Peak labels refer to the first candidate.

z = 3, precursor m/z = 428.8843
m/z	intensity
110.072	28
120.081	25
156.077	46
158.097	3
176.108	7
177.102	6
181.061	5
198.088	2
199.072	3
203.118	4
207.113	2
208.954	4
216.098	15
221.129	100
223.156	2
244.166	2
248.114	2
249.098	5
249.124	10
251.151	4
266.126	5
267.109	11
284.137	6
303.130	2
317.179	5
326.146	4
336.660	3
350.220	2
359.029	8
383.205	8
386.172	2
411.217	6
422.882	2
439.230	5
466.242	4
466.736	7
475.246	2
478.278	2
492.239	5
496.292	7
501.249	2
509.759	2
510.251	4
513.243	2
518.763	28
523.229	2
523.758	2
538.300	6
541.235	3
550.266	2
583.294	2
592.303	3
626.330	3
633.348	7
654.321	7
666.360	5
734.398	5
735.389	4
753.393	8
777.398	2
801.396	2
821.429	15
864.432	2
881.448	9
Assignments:
156.077	y_1
284.137	y_2
383.205	y_3
496.292	y_4
633.348	y_5
317.179	y_5^2+
734.398	y_6
821.429	y_7
411.217	y_7^2+
475.246	y_8^2+
518.763	y_9^2+
592.303	y_10^2+
249.124	b_2
266.126	y_2-H2O
267.109	y_2-NH3
478.278	y_4-H2O
466.242	y_8-H2O^2+
466.736	y_8-NH3^2+
509.759	y_9-H2O^2+
510.251	y_9-NH3^2+
583.294	y_10-H2O^2+
386.172	b_7-H2O^2+
221.129	a_2
422.882	precursor-H2O^3+
198.088	internal SQ-H2O
216.098	internal SQ
223.156	internal HL-CO
251.151	internal HL
303.130	internal SQS
326.146	internal STH
350.220	internal HLV
439.230	internal STHL
110.072	imm H
120.081	imm F
Best candidate: TFSQSTHLVQH, probability 0.99
Modifications: none
Monoisotopic mass: 1283.6258 Da
Precursor error: +4.1 ppm
Matched intensity: 76%
Order not shown by the fragments: none

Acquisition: The sample derives from Homo sapiens. Fragmentation by HCD.